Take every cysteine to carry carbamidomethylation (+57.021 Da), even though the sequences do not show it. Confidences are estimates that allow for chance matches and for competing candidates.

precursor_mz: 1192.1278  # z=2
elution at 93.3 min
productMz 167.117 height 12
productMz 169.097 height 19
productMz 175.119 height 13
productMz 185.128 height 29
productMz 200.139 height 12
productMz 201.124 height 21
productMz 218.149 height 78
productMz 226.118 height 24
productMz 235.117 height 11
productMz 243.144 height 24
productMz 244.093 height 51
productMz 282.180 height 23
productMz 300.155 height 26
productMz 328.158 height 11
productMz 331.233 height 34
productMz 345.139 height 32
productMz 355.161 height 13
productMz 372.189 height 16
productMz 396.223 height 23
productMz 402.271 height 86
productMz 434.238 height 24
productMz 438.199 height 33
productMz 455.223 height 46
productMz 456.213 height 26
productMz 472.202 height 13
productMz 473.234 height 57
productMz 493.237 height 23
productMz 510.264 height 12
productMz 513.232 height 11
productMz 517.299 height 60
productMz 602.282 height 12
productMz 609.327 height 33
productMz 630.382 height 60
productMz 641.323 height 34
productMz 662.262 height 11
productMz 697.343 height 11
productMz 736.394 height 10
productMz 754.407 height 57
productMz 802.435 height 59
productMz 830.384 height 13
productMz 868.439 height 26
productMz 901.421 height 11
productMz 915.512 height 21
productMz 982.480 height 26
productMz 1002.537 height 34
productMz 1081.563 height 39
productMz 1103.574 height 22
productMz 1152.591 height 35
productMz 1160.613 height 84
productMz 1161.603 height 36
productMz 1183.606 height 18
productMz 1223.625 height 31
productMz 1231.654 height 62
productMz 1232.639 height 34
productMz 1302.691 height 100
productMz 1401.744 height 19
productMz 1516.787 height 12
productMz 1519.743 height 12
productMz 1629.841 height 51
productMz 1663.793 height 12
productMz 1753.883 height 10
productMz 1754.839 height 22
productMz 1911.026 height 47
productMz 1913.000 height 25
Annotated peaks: int. PA = 169.097 | int. AI = 185.128 | y2-18 = 200.139 | y2-17 = 201.124 | y2 = 218.149 | b2-17 = 226.118 | b2 = 243.144 | int. NE = 244.093 | int. PAI = 282.180 | int. IDA = 300.155 | int. NNV = 328.158 | y3 = 331.233 | int. NET = 345.139 | b3-17 = 355.161 | b3 = 372.189 | int. PAIN = 396.223 | y4 = 402.271 | b4-18 = 455.223 | b4-17 = 456.213 | b4 = 473.234 | int. PAINN = 510.264 | y5 = 517.299 | y6 = 630.382 | b6 = 641.323 | b7-18 = 736.394 | b7 = 754.407 | y8 = 802.435 | b8 = 868.439 | y9 = 915.512 | b9 = 982.480 | y10 = 1002.537 | b10 = 1081.563 | y11 = 1103.574 | b11 = 1152.591 | y12 = 1160.613 | parent-17(2+) = 1183.606 | b12 = 1223.625 | y13 = 1231.654 | y14 = 1302.691 | y15 = 1401.744 | y17 = 1629.841 | b18 = 1753.883 | y20 = 1911.026
Proposed sequence: KNETPAINNVAAGTSLGDIDALAK
Confidence: very high
Chemical formula: C101H171N29O37 | Precursor error: +0.8 ppm | Bonds covered: 19 of 23 | Stretches of unproven order: K1-N2, P5-A6, G17-D18, A23-K24

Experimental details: Sample conditions: organism: human gut metagenome; material: feces. Digestion of the proteins employed trypsin. Instrument for these spectra: Q Exactive HF.